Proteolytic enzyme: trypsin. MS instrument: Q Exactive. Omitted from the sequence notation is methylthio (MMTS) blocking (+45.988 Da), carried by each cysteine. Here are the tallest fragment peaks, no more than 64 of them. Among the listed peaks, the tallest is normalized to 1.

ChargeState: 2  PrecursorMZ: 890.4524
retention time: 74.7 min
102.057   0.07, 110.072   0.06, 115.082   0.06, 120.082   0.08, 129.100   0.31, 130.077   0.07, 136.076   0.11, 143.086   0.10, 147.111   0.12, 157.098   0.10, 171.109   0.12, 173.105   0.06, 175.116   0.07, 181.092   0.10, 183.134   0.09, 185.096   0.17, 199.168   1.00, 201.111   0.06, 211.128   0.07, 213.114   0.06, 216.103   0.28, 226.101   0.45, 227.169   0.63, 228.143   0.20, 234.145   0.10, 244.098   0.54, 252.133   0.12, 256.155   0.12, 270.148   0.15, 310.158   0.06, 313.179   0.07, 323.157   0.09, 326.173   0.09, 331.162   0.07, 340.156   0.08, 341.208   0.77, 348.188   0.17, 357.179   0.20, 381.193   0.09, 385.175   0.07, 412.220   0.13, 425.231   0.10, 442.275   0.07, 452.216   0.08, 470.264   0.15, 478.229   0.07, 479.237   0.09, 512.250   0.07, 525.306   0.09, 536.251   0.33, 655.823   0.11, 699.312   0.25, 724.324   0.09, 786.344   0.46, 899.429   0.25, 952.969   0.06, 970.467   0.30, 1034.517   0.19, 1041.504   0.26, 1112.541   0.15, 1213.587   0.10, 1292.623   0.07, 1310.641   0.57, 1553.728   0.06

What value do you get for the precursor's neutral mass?
It is 1778.890 Da, since (m/z − 1.00728) × 2 gives that value.

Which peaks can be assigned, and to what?
147.11 [y1 +K], 234.15 [y2 +S], 348.19 [y3 +N], 536.25 [y5 +GM], 699.31 [y6 +Y], 786.34 [y7 +S], 899.43 [y8 +L], 970.47 [y9 +A], 1041.50 [y10 +A], 1112.54 [y11 +A], 1213.59 [y12 +T], 1310.64 [y13 +P], 655.82 [y13++], 1553.73 [y15 +NE], 470.26 [b4], 331.16 [y3-NH3], 512.25 [y10-H2O++], 1292.62 [y13-H2O], 357.18 [int INE], 412.22 [int PTAAA], 525.31 [int PTAAAL], 102.06 [Imm-E], 136.08 [Imm-Y]

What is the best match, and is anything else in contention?
IINEPTAAALSYGMNSK
Assignment confidence: very high

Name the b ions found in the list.
b4.